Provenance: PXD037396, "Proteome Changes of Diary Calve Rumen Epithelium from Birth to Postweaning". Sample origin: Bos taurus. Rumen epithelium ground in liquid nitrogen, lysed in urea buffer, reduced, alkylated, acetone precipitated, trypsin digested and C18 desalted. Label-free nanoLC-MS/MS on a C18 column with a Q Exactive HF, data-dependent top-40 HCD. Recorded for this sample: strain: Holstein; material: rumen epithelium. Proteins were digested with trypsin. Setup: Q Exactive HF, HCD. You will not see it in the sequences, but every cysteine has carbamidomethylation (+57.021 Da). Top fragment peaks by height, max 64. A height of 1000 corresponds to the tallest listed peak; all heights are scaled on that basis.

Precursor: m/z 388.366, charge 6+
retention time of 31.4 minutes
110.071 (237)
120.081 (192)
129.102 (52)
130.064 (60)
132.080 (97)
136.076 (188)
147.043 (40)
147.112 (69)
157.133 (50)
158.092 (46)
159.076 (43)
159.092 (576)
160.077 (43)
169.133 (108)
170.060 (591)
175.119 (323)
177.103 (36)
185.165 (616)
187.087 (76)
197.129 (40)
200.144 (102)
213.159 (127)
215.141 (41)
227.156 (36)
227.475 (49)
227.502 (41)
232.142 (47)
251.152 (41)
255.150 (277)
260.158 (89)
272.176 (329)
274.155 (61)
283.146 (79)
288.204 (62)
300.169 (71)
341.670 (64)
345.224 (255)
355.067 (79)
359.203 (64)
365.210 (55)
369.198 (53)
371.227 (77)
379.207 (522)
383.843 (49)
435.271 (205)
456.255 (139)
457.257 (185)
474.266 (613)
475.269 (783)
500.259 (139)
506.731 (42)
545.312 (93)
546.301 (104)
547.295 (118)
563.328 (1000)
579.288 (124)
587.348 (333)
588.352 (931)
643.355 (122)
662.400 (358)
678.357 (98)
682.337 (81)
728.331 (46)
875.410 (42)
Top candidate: PAQLHIGFQALHHFCAQHGR
Assignment confidence: 65%
Precursor neutral mass: 2324.152 Da
Fragment matches: 175.119 = y(1); 232.142 = y(2); 369.198 = y(3); 728.331 = y(6); 875.410 = y(7); 506.731 = y(8)²⁺; 383.843 = y(9)³⁺; 547.295 = b(5); 274.155 = b(5)²⁺; 359.203 = b(7)²⁺; 158.092 = y(1)-NH3; 643.355 = b(6)-NH3; 110.071 = Imm-H; 120.081 = Imm-F